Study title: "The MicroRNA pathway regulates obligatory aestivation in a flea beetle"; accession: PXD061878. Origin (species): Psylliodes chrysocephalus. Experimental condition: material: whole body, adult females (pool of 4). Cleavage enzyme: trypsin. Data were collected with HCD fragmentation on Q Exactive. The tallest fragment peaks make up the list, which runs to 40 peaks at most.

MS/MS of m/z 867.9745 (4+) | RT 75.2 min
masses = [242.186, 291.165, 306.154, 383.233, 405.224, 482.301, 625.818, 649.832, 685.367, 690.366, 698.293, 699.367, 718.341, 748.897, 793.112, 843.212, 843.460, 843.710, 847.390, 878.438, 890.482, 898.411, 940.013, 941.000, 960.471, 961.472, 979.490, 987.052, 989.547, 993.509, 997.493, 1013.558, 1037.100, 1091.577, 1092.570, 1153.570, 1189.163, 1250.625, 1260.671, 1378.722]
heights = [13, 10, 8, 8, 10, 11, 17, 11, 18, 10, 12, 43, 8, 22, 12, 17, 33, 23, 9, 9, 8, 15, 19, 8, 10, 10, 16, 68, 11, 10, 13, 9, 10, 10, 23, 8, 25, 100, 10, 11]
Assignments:
LK internal: 242.186
y3: 291.165
PAH internal: 306.154
PAHV internal: 405.224
PTLAV internal: 482.301
y12²⁺: 625.818
b14-H2O²⁺: 690.366
y6: 698.293
b14²⁺: 699.367
b15²⁺: 748.897
y23³⁺: 793.112
y33⁴⁺: 843.212
y33⁴⁺+i: 843.460
y33⁴⁺+2i: 843.710
y8: 898.411
b19²⁺: 940.013
b10-H2O: 961.472
b10: 979.490
y19²⁺: 987.052
b20²⁺: 989.547
y9: 997.493
y30³⁺: 1013.558
b21-H2O²⁺: 1037.100
y32³⁺: 1091.577
b11: 1092.570
y11: 1153.570
y23²⁺: 1189.163
y12: 1250.625
b13: 1260.671
y13: 1378.722
Peptide candidates:
1) VPSFSGSFGILPAHVPTLAVLKPGVVTVYEDSGK (90%)
Mods: none; Calculated monoisotopic mass: 3467.8704 Da; Intensity explained: 86%; Backbone bonds with an ion: 17 of 33; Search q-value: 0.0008